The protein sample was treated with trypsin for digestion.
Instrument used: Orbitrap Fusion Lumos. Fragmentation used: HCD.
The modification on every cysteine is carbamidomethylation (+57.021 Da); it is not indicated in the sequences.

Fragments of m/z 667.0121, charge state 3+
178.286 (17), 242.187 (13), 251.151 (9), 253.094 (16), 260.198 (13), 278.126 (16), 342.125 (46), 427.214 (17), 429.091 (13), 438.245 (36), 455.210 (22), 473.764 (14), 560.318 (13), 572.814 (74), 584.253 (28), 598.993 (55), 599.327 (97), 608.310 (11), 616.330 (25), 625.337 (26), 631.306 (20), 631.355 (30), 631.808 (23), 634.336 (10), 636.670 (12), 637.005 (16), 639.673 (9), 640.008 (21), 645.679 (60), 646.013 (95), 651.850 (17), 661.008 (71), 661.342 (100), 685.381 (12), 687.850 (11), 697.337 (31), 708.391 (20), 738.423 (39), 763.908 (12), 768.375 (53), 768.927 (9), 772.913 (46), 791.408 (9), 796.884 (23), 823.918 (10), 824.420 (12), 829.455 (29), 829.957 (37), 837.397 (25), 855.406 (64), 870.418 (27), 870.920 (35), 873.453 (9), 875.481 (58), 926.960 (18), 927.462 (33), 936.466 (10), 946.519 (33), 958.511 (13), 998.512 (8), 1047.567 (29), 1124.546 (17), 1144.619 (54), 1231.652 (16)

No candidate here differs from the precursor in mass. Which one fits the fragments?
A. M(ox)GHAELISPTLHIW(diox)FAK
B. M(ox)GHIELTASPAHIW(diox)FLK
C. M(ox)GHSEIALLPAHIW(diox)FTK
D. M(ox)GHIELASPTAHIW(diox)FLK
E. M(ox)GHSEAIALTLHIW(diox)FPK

D

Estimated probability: 85%
Assigned peaks: 661.342 -> parent-NH3^3 | 599.327 -> y15^3 isotope | 646.013 -> parent-CH4SO^3 isotope | 572.814 -> y9^2 | 661.008 -> parent-H2O^3 | 855.406 -> b8 | 645.679 -> parent-CH4SO^3 | 875.481 -> y6 | 598.993 -> y15^3 | 1144.619 -> y9 | 768.375 -> b7 | 772.913 -> y13^2 | 342.125 -> b3 | 738.423 -> y5 | 829.957 -> y14^2 isotope | 438.245 -> y6^2 | 870.920 -> b15^2 isotope | 927.462 -> b16^2 isotope | 946.519 -> y7 | 697.337 -> b6 | 1047.567 -> y8 | 829.455 -> y14^2 | 584.253 -> b5 | 870.418 -> b15^2 | 625.337 -> y4 | 616.330 -> y10^2 | 837.397 -> b8-H2O | 796.884 -> b14^2 | 631.808 -> b12^2 isotope | 455.210 -> b4 | 631.306 -> b12^2 | 708.391 -> y12^2 | 926.960 -> b16^2 | 1124.546 -> b11 | 427.214 -> a4 | 651.850 -> y11^2 | 1231.652 -> y10 | 278.126 -> b3-CH4SO | 473.764 -> y7^2 | 260.198 -> y2 | 242.187 -> y2-H2O | 763.908 -> y13-H2O^2 | 687.850 -> b13^2 | 608.310 -> y4-NH3 | 251.151 -> internal HI | 791.408 -> b8-CH4SO